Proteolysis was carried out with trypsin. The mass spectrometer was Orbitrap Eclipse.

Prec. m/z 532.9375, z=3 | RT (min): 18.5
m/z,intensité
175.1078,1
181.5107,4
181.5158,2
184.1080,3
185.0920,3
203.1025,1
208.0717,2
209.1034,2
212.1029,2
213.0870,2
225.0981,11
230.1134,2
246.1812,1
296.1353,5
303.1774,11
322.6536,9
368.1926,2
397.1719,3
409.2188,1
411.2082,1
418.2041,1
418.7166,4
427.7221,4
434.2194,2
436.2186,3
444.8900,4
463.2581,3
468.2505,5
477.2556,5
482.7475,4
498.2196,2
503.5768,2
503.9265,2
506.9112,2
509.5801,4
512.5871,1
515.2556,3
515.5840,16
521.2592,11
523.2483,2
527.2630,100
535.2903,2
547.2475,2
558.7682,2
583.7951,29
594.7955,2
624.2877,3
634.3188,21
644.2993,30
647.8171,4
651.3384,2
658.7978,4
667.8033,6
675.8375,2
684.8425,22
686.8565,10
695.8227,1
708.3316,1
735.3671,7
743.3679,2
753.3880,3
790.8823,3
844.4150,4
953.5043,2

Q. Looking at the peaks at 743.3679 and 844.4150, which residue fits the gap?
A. The residue matching the gap of 101.0471 is threonine (T), residue mass 101.0477.

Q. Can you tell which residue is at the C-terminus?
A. Residue: arginine (R).

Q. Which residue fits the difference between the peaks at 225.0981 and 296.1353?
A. Peak-to-peak difference 71.0372; matches alanine (A), residue mass 71.0371.

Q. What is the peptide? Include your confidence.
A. SHALTDKTVPEDQR
Match confidence: 99%

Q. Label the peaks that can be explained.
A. 209.1034 (int HA) | 225.0981 (b2) | 296.1353 (b3) | 303.1774 (y2) | 322.6536 (y5++) | 368.1926 (b7-H2O++) | 409.2188 (b4) | 418.2041 (y3) | 418.7166 (b8-H2O++) | 427.7221 (b8++) | 468.2505 (b9-H2O++) | 477.2556 (b9++) | 503.9265 (y13+++) | 527.2630 (precursor-NH3+++) | 547.2475 (y4) | 594.7955 (y10++) | 644.2993 (y5) | 647.8171 (b12++) | 651.3384 (y11++) | 686.8565 (y12++) | 743.3679 (y6) | 753.3880 (b7) | 844.4150 (y7) | 953.5043 (b9)